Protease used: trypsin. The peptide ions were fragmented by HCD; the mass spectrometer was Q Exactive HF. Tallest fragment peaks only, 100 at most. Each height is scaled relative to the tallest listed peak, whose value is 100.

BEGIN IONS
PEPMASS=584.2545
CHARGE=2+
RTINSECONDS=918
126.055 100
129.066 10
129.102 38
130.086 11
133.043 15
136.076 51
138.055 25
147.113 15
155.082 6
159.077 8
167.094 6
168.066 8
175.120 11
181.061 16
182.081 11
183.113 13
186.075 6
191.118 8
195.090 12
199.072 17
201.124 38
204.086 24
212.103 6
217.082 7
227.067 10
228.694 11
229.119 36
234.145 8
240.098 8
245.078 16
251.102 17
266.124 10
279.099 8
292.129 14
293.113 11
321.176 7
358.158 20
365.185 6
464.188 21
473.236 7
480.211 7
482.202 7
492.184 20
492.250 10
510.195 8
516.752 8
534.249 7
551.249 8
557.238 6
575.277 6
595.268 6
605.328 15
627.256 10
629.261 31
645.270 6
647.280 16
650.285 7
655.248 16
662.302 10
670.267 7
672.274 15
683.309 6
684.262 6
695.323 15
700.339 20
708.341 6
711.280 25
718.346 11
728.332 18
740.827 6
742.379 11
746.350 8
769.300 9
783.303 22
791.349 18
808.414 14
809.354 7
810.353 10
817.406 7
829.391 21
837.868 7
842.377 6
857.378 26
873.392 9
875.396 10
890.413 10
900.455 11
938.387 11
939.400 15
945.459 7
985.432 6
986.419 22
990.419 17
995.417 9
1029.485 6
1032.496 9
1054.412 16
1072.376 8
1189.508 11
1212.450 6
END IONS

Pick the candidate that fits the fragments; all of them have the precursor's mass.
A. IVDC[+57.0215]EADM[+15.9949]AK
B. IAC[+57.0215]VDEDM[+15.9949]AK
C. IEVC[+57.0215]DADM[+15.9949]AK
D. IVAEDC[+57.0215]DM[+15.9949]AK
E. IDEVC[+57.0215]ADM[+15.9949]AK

E

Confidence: near certain, 99%
What each peak is: 147.11 -> y1, 365.19 -> y3, 480.21 -> y4, 551.25 -> y5, 711.28 -> y6, 810.35 -> y7, 939.40 -> y8, 1054.41 -> y9, 229.12 -> b2, 358.16 -> b3, 129.10 -> y1-H2O, 130.09 -> y1-NH3, 647.28 -> y6-CH4SO, 746.35 -> y7-CH4SO, 875.40 -> y8-CH4SO, 990.42 -> y9-CH4SO, 201.12 -> a2, 133.04 -> imm C(cam)